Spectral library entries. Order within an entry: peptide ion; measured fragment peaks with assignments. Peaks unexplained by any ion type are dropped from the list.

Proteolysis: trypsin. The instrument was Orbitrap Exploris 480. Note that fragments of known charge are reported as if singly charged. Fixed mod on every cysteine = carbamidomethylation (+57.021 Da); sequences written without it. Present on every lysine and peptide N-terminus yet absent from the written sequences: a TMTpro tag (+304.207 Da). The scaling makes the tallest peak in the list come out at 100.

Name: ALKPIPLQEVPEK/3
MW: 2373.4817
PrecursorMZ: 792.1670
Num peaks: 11
305.213 9 tag ion
376.251 13 b1
451.319 11 y1
461.321 6 b3++
461.822 6 b3++ iso1
468.244 9 PLQE internal
580.363 7 y2
677.415 100 y3
921.638 11 b3
1103.778 32 a5
1131.771 84 b5
Probability correct: 99%

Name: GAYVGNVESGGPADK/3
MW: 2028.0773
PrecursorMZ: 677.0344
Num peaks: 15
136.075 100 imm. Y
226.118 9 GPA internal
305.214 25 tag ion
367.721 30 y4++
433.273 9 b2
451.319 62 y1
566.346 51 y2
596.336 69 b3
637.383 31 y3
695.404 25 b4
734.436 22 y4
752.421 12 b5
791.457 9 y5
848.477 15 y6
866.468 45 b6
Probability correct: 99%

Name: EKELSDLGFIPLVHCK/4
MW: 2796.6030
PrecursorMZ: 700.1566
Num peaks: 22
110.071 23 imm. H
120.080 22 imm. F
183.149 8 IP-CO internal
211.144 11 IP internal
298.096 3 HC internal
305.213 4 tag ion
433.778 1 b2++
451.319 12 y1
611.349 46 y2
748.407 67 y3
847.476 13 y4
960.557 2 y5
995.601 7 b3
1057.612 36 y6
1108.683 7 b4
1195.715 6 b5
1310.741 38 b6
1423.826 14 b7
1480.845 100 b8
1599.919 31 a9
1627.912 86 b9
1740.995 38 b10
Probability correct: 99%

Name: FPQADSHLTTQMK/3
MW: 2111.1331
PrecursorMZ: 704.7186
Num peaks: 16
110.071 100 imm. H
305.212 42 tag ion
424.284 8 a1
451.316 81 y1
452.281 55 b1
582.355 18 y2
600.815 8 b8++
677.391 6 b3
748.421 8 b4
811.457 13 y4
863.447 20 b5
912.505 25 y5
932.471 13 b6-H2O
950.480 40 b6
1059.543 23 a7
1087.537 40 b7
Probability correct: 99%